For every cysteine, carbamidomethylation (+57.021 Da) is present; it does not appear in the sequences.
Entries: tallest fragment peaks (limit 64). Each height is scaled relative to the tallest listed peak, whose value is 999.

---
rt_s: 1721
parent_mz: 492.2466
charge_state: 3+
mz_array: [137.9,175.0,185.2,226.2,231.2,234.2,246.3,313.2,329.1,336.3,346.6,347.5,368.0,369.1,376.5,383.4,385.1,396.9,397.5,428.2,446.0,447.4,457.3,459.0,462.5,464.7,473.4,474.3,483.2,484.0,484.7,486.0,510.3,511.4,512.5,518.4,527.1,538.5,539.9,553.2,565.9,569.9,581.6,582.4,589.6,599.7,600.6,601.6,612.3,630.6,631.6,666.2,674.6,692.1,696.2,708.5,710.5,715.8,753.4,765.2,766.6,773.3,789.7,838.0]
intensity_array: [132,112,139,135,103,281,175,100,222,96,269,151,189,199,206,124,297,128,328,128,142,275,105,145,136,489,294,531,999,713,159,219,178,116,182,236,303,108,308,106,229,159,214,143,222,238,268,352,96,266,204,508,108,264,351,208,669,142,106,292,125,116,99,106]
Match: KCTEFVEALYSK (prob. 98%)
Modifications: only the fixed ones
Chemical formula: C66H103N15O21S
Calculated mass: 1473.7174 Da
Mass error: +0.4 ppm
Share of listed intensity explained: 27%
Bonds covered: 5 of 11
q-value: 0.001
Protein match: Cyclodeaminase/cyclohydrolase family protein (fchA, A0A1F2PCK9)
Location: 17-28
Taxon: Acetobacterium wieringae
Fragment assignments:
234.2 y2
383.4 b6^2+
397.5 y3
474.3 b8-H2O^2+
483.2 b8^2+
510.3 y4
539.9 b9^2+
666.2 b5
710.5 y6

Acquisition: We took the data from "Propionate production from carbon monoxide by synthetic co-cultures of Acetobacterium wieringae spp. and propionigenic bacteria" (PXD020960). The study's record names Acetobacterium wieringae and Anaerotignum neopropionicum DSM 3847. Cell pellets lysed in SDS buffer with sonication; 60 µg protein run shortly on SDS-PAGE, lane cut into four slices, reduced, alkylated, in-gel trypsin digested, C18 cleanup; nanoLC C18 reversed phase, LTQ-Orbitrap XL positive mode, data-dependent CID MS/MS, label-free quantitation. Recorded for this sample: strain: Acetobacterium wieringae strain JM + Anaerotignum neopropionicum DSM 3847; material: cell pellet; treatment: carbon monoxide with 20 mM acetate; medium: basal medium with 1 mM formate, 0.1 g/L yeast extract, 20 mM acetate, CO/N2/CO2 (50:30:20) headspace; time: day 15; extract: SDS lysate, in-gel trypsin digest; fraction: gel slice 1. Proteins were cut into peptides with trypsin. Fragmentation | CID. Fragment tolerance: 0.5 m/z.